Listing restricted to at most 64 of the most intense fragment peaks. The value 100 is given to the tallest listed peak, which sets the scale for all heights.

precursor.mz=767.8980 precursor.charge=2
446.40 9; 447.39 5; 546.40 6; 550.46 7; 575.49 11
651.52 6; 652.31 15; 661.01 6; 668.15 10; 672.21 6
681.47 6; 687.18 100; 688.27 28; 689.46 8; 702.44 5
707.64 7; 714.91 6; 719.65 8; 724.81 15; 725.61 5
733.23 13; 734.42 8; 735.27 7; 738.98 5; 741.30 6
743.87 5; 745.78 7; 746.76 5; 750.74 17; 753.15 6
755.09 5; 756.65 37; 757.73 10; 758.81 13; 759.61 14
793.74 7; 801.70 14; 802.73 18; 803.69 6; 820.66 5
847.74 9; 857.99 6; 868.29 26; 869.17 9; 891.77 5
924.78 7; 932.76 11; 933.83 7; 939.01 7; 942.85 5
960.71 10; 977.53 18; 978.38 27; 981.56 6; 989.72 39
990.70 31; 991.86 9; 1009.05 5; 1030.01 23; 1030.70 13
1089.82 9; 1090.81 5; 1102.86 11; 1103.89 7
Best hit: VDSMIGMLLEGLEK (confidence 0.99)
Formula: C66H115N15O22S2; Matched intensity: 24%; Bonds covered: 8 of 13; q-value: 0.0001; Source protein: Uncharacterized protein (SELMODRAFT_99566, D8RQY2)
Marked peaks:
m/z 446.40: y4
m/z 575.49: y5
m/z 801.70: y7
m/z 932.76: y8
m/z 989.72: y9
m/z 1102.86: y10
m/z 661.01: y12++
m/z 546.40: b5
m/z 847.74: b8
m/z 960.71: b9
m/z 1089.82: b10
m/z 933.83: y8 M+1
m/z 990.70: y9 M+1
m/z 1090.81: b10 M+1
m/z 1103.89: y10 M+1

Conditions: The sample was prepared from Selaginella moellendorffii. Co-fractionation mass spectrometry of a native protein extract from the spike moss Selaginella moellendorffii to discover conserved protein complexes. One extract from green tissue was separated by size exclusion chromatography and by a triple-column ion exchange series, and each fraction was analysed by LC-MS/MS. Native extract in Tris/NaCl/NP40 buffer; SEC or triple-column ion exchange (PolyWax, PolyWax, PolyCAT) HPLC fractionation; SP3 or ultrafiltration buffer exchange, reduction/alkylation, trypsin digest, C18 desalting; 75 min data-dependent LC-MS/MS on Orbitrap Fusion/Lumos. Conditions of this sample: run type: fraction series; material: green tissue; extract: native protein extract, size exclusion chromatography; fraction: SEC fraction 26. The peptides result from digestion with trypsin. Instrument = Orbitrap Fusion Lumos. Fragments were measured at unit resolution, so match them within 0.5 m/z.